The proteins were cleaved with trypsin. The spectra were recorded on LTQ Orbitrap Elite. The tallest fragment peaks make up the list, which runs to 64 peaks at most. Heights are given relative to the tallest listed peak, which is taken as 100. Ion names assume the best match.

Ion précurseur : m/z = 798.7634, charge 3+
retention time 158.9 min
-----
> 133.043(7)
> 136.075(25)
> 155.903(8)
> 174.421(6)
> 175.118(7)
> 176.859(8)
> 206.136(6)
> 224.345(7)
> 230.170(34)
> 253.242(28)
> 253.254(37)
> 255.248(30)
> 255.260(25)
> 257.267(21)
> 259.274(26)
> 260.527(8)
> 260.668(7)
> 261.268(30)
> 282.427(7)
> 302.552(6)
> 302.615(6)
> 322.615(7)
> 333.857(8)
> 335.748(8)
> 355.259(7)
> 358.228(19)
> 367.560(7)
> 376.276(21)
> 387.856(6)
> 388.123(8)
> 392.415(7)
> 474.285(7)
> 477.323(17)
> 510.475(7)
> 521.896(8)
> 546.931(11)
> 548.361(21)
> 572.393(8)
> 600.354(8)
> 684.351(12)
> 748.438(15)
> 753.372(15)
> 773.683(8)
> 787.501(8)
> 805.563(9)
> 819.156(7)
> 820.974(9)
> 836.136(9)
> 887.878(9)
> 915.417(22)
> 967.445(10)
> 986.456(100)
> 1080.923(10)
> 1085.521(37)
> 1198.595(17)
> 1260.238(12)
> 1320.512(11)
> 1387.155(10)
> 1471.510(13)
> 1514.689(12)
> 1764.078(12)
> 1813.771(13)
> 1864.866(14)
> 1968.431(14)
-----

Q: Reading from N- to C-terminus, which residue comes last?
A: Lysine (K)

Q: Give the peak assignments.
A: y1 +K[TMT6plex] (376.276) | y2 +T (477.323) | y3 +A (548.361) | y5 +EA (748.438) | b1 +[TMT6plex]-Q (358.228) | b4 +PND (684.351) | b6 +C[Carbamidomethyl]A (915.417) | b7 +A (986.456) | b8 +V (1085.521) | immonium C(cam) (133.043) | immonium Y (136.075) | cleaved tag (230.170)

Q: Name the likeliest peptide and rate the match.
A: [TMT6plex]-QPNDC[Carbamidomethyl]AAVILYTAEAATK[TMT6plex], very high, 99%

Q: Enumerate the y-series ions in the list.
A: y1, y2, y3 and y5.

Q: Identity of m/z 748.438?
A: At m/z 748.438: y5, corresponding to the last 5 residues (EAATK), charge 1+.

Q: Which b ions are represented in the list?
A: b1, b4, b6, b7 and b8.

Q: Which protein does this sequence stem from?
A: Isovaleryl-CoA dehydrogenase, mitochondrial (MGAL_10B069098, A0A8B6BRE1), residues 353 to 370.